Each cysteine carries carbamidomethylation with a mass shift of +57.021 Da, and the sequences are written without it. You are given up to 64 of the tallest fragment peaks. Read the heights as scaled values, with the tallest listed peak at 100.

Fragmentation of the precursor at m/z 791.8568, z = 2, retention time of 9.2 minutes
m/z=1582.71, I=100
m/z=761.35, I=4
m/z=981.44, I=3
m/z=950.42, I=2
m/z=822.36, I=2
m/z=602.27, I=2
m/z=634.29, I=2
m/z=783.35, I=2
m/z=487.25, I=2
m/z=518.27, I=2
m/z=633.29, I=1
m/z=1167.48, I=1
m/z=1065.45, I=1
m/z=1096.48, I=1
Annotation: 518.27 y6, 633.29 y7 +N(+0.98), 761.35 y8 +Q, 981.44 y10 +GY, 1096.48 y11 +D, 1167.48 y12 +A, 487.25 b5, 602.27 b6 +D, 822.36 b8 +GY, 950.42 b9 +Q, 1065.45 b10 +N(+0.98), 783.35 parent-NH3²⁺, 1582.71 parent
Hits: {"TGKEADGYQN(+0.98)AGASGR": "probable, 90%"}
Error: -1.8 ppm; Intensity explained: 98%; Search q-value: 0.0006; Source protein: Vitamin B12 receptor (CCNA_01826, A0A0H3C7I0); Position in protein: 221-236; Residues whose order the peaks leave open: T1-E4, G7-Y8, A11-R16

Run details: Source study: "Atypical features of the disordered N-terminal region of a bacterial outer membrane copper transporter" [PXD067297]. Sample source (organism): Caulobacter vibrioides NA1000. The sample: strain: NA1000; medium: PYE. Protein digestion was performed with trypsin. Mass spectrometer: timsTOF Pro.